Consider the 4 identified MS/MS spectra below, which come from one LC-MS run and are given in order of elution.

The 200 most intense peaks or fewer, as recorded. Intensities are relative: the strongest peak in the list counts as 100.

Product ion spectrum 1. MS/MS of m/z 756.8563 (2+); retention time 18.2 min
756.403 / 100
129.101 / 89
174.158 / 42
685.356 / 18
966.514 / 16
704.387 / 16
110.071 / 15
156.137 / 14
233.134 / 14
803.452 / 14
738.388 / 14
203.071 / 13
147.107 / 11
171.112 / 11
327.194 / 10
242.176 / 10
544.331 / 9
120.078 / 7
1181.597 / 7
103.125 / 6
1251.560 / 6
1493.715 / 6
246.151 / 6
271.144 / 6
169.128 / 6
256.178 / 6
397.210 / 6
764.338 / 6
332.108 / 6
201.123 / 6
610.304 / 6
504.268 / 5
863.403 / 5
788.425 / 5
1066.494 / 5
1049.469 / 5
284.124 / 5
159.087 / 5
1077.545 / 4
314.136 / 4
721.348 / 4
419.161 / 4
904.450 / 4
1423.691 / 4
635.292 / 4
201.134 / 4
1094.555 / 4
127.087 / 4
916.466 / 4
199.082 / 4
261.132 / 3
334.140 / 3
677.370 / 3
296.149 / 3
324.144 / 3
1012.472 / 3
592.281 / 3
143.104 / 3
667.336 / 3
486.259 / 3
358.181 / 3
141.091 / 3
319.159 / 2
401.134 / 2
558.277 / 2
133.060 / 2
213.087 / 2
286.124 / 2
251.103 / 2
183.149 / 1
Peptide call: SDESQYVTVEEVK, 0.90
Peak identities:
  129.10 y1-H2O
  332.11 b3
  401.13 b4-H2O
  486.26 y4-H2O
  504.27 y4
  704.39 y6
  803.45 y7
  966.51 y8
  1077.55 y9-NH3
  1094.56 y9
  1181.60 y10

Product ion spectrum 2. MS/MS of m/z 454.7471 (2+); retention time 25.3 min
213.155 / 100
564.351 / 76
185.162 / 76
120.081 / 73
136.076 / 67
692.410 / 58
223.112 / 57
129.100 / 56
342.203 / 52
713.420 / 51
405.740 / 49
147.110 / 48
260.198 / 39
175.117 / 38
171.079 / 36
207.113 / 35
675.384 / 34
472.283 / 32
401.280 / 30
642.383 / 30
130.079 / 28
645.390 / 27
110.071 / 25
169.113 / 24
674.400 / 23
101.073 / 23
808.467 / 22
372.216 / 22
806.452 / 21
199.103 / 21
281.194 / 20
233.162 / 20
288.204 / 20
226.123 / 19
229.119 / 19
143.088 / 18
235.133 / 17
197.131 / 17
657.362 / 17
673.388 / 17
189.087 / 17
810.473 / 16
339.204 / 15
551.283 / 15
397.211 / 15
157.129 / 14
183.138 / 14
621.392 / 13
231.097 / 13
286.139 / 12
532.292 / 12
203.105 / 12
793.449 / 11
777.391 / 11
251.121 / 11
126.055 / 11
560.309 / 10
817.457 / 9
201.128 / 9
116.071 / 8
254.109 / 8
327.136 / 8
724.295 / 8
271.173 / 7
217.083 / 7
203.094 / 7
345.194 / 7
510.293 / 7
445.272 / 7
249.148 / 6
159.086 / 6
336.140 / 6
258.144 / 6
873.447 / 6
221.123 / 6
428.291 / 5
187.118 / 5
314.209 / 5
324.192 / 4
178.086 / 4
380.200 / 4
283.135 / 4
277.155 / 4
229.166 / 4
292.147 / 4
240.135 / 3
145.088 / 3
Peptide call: DTQYLLR, 0.99
Peak identities:
  136.08 Imm-Y
  175.12 y1
  189.09 a2
  217.08 b2
  271.17 y2-NH3
  288.20 y2
  327.14 b3-H2O
  401.28 y3
  564.35 y4
  675.38 y5-NH3
  692.41 y5
  793.45 y6

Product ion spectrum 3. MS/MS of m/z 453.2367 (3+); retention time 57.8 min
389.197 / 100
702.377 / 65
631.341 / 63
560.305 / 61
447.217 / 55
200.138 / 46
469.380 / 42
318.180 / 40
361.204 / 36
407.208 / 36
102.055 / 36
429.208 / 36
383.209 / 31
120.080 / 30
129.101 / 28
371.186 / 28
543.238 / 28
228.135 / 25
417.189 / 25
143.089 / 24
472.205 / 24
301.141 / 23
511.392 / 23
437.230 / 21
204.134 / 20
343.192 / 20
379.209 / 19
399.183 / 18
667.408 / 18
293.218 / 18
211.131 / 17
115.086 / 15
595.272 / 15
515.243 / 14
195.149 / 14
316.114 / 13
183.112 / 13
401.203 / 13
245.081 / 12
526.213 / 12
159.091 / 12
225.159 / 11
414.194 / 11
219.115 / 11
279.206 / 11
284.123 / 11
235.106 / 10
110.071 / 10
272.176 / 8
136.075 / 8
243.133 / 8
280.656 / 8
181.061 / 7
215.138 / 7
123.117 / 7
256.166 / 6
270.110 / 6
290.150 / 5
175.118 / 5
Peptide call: NLEDAIAALENGK, 0.99
Peak identities:
  102.06 Imm-E
  129.10 y1-H2O
  200.14 a2
  204.13 y2
  228.14 b2
  256.17 AIA internal
  280.66 y5(2+)
  316.11 EDA internal
  318.18 y3
  429.21 y4-H2O
  447.22 y4
  472.21 b4
  515.24 a5
  526.21 b5-NH3
  543.24 b5
  560.31 y5
  631.34 y6
  702.38 y7

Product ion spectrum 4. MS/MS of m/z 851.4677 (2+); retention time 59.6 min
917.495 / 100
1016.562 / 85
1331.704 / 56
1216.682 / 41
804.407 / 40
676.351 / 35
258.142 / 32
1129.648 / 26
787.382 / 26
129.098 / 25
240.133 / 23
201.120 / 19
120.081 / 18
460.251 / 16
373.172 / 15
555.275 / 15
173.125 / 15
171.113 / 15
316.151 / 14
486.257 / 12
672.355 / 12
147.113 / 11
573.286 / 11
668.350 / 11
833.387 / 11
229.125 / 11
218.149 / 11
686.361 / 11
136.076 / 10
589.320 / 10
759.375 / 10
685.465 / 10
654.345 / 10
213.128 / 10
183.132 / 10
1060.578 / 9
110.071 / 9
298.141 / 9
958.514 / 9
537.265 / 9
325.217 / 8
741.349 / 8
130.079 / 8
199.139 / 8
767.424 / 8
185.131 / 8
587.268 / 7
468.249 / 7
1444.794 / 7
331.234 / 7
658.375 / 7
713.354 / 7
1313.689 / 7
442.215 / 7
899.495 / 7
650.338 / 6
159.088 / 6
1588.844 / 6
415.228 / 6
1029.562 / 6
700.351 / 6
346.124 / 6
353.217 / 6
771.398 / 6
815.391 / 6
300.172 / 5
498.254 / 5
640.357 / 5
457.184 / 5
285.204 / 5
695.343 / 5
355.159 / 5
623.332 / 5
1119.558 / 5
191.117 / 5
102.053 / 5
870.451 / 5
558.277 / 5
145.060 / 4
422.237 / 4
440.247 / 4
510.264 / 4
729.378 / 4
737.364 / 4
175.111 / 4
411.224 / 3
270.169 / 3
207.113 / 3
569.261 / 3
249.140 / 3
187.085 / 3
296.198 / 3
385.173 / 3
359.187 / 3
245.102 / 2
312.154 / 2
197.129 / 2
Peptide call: IGSLDSLVLQSEELAK, 0.99
Peak identities:
  145.06 GS internal
  147.11 y1
  171.11 b2
  218.15 y2
  240.13 b3-H2O
  258.14 b3
  298.14 SLD-H2O internal
  316.15 SLD internal
  331.23 y3
  346.12 SEE internal
  353.22 b4-H2O
  373.17 GSLD internal
  468.25 b5-H2O
  486.26 b5
  555.28 b6-H2O
  573.29 b6
  589.32 y5
  676.35 y6
  767.42 b8-H2O
  787.38 y7-NH3
  804.41 y7
  917.50 y8
  1016.56 y9
  1129.65 y10
  1216.68 y11
  1313.69 y12-H2O
  1331.70 y12
  1444.79 y13
  1588.84 y15

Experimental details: Enzymatic digestion was performed using trypsin.